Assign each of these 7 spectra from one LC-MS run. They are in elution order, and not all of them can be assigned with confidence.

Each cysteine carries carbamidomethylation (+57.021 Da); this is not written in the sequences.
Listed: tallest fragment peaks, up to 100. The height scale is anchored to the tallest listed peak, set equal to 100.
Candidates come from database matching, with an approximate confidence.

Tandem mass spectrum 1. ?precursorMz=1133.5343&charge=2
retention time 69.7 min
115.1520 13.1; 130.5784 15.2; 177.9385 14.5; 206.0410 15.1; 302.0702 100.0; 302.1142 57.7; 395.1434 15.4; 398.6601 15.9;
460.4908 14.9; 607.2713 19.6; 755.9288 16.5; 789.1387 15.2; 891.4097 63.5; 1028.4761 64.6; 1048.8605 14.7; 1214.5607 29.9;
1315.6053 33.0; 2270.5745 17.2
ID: ALAEMGYDVTSVHGNLTESDR via the M+1 peak (0.90)
Calculated monoisotopic mass: 2264.0379 Da
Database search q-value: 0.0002
Order not fixed by the main ion series: A1-V9, S11-V12, G14-L16, T17-R21
Matched peaks:
- 607.2713: y5
- 891.4097: y8
- 1028.4761: y9
- 1214.5607: y11
- 1315.6053: y12

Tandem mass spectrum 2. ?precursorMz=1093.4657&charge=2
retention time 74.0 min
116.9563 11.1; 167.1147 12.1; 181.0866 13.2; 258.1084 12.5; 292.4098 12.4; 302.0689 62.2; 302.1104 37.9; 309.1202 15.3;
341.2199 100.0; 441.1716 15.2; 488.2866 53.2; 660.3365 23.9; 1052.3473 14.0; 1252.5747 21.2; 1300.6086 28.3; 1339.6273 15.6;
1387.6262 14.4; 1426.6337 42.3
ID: ESQNDGESSSN[+0.9840]GSVFGDFPPK (0.75)
Matched peaks:
- 341.2199: y3
- 441.1716: b4-H2O
- 488.2866: y4
- 660.3365: y6
- 1252.5747: y12
- 1339.6273: y13
- 1426.6337: y14

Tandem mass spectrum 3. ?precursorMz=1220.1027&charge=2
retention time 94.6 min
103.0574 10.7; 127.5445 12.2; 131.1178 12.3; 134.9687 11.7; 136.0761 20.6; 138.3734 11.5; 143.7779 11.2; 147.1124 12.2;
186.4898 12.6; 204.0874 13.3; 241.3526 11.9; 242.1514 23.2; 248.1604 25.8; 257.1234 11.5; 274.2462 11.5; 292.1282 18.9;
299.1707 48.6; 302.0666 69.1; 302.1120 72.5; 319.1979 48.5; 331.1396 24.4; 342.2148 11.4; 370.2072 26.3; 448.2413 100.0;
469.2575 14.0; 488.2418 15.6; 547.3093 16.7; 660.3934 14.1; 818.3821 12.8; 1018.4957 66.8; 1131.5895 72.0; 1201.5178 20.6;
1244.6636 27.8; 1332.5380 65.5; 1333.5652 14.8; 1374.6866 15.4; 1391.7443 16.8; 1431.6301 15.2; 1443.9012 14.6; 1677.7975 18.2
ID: LQGAYGGNGNDFLLNDELVEATK via the M+1 peak (0.95)
Calculated monoisotopic mass: 2437.1761 Da
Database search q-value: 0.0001
Order not fixed by the main ion series: L1-Q2, Y5-G9, N10-D11, N15-E17
Matched peaks:
- 136.0761: Imm-Y
- 147.1124: y1
- 242.1514: b2
- 248.1604: y2
- 257.1234: QGA internal
- 292.1282: GAY internal
- 299.1707: b3
- 319.1979: y3
- 342.2148: a4
- 370.2072: b4
- 448.2413: y4
- 547.3093: y5
- 660.3934: y6
- 818.3821: b9
- 1018.4957: y9
- 1131.5895: y10
- 1244.6636: y11
- 1391.7443: y12

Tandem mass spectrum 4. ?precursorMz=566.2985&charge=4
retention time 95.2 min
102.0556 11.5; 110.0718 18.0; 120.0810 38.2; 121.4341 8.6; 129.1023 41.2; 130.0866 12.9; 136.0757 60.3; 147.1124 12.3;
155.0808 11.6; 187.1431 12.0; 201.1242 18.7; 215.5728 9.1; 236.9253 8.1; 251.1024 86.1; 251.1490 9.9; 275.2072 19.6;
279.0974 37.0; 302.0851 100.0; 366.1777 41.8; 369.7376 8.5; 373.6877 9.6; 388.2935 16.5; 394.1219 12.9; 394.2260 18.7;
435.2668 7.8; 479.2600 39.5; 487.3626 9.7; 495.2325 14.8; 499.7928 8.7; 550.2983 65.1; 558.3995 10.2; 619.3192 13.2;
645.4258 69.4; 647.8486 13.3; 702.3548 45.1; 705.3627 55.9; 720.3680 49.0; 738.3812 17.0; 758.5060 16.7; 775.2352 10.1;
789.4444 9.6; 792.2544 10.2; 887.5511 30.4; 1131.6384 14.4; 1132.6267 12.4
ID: DLHLASTIDYDEEISAVLKK via the M+2 peak (0.99)
Calculated monoisotopic mass: 2259.1634 Da
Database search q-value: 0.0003
Order not fixed by the main ion series: D1-H3, S6-T7, D11-E12
Matched peaks:
- 102.0556: Imm-E
- 110.0718: Imm-H
- 129.1023: y1-H2O
- 130.0866: y1-NH3
- 136.0757: Imm-Y
- 147.1124: y1
- 201.1242: a2
- 251.1024: DY-CO internal
- 251.1490: LH internal
- 275.2072: y2
- 279.0974: DY internal
- 366.1777: b3
- 388.2935: y3
- 394.1219: DYD internal
- 479.2600: b4
- 487.3626: y4
- 499.7928: y9-H2O^2+
- 550.2983: b5
- 558.3995: y5
- 619.3192: b6-H2O
- 645.4258: y6
- 647.8486: y11^2+
- 705.3627: y12^2+
- 720.3680: b7-H2O
- 738.3812: b7
- 758.5060: y7
- 887.5511: y8
- 1131.6384: y10

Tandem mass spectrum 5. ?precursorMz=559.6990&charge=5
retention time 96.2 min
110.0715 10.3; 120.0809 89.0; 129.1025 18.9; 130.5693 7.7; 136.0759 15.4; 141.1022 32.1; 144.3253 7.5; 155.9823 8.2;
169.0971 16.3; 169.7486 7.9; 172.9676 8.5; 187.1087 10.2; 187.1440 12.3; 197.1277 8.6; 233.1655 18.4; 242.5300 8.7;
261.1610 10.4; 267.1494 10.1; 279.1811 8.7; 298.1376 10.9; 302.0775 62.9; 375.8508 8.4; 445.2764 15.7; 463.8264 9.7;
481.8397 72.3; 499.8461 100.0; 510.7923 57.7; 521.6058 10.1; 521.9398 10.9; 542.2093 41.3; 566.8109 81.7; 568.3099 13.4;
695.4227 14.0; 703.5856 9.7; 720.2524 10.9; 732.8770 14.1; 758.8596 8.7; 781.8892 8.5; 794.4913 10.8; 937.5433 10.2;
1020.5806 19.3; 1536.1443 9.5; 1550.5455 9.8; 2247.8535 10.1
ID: RKPLDIFFDVPAEEDPEVHLGQLK via the M+2 peak (0.90)
Calculated monoisotopic mass: 2791.4545 Da
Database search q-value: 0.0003
Order not fixed by the main ion series: R1-D9, V10-P11, A12-E14, P16-E17, H19-L20, G21-K24
Matched peaks:
- 110.0715: Imm-H
- 120.0809: Imm-F
- 129.1025: y1-H2O
- 298.1376: PAE internal
- 445.2764: y4
- 510.7923: y9^2+
- 542.2093: PAEED internal
- 566.8109: b9^2+
- 568.3099: y10^2+
- 695.4227: y6
- 732.8770: y13^2+
- 794.4913: y7
- 1020.5806: y9

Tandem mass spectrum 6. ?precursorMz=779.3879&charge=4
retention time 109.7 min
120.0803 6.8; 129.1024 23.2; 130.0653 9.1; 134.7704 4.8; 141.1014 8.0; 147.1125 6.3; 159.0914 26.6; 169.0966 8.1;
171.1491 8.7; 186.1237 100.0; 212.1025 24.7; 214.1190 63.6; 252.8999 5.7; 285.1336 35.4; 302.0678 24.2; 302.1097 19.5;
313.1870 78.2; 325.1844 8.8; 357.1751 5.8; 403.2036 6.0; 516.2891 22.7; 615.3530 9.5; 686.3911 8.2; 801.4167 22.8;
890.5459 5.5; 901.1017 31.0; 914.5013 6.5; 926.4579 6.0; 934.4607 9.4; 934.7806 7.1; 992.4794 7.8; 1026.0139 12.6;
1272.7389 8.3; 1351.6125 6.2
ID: KITEFTGTEDEKDFPLWCLDAVLNNR via the M+3 peak (0.90)
Calculated monoisotopic mass: 3110.5019 Da
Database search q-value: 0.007
Order not fixed by the main ion series: K1-L16, W17-C18, N24-R26
Matched peaks:
- 120.0803: Imm-F
- 159.0914: Imm-W
- 403.2036: y3
- 516.2891: y4
- 615.3530: y5
- 686.3911: y6
- 801.4167: y7
- 914.5013: y8
- 926.4579: b16^2+

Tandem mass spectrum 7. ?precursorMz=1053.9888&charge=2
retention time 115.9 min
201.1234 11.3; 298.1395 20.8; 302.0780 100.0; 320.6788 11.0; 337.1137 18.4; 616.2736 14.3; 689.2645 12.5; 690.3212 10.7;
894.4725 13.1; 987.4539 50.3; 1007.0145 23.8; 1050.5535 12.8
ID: SLPEAVM[+15.9949]MMIPEAWQNDK via the M+1 peak (0.20) or SLPEAVMM[+15.9949]MIPEAWQNDK via the M+1 peak (0.20) or SLPEAVMMM[+15.9949]IPEAWQNDK via the M+1 peak (0.15)
Matched peaks, assuming the first:
- 201.1234: b2
- 298.1395: PEA internal
- 690.3212: y5
- 987.4539: y8

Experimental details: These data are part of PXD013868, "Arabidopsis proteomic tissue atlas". This one is from Arabidopsis thaliana. Recorded for this sample: strain: Columbia-0; genotype: wild type. Protease for the digest: trypsin. The measurements used Q Exactive HF as the mass spectrometer and HCD for fragmentation.